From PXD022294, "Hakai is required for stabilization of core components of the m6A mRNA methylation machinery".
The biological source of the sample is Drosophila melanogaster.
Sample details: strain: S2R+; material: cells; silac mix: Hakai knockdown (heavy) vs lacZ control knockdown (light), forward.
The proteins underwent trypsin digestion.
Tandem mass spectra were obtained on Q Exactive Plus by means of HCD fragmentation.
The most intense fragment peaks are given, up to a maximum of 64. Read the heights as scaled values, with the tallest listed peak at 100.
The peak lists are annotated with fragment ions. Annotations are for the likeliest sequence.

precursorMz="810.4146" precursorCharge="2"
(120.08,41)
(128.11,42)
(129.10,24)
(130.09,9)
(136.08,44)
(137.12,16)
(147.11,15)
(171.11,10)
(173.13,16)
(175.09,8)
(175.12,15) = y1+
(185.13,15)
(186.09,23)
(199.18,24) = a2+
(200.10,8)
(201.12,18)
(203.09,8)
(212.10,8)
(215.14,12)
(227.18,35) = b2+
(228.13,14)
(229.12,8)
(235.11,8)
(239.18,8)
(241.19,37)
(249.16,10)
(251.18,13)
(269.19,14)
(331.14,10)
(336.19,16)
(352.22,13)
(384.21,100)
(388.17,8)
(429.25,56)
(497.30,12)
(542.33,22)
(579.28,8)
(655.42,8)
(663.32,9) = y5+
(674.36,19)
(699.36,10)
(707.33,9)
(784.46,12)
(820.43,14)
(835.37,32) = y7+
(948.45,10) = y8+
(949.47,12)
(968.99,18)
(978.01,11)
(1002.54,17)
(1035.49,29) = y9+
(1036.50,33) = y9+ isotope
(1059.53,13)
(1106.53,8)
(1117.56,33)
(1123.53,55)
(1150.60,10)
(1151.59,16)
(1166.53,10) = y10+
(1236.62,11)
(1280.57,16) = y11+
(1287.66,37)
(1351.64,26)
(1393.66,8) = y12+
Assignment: LLINMSIGDWTSNR
Chance of being right: 99%
Other possibilities: none
PTMs: none; Formula: C70H114N20O22S; Explained intensity: 18%; Bonds covered: 8 of 13; Protein: Replication protein A 70 kDa DNA-binding subunit (RPA1, Q24492); Residues: 497-510; Organism: Drosophila melanogaster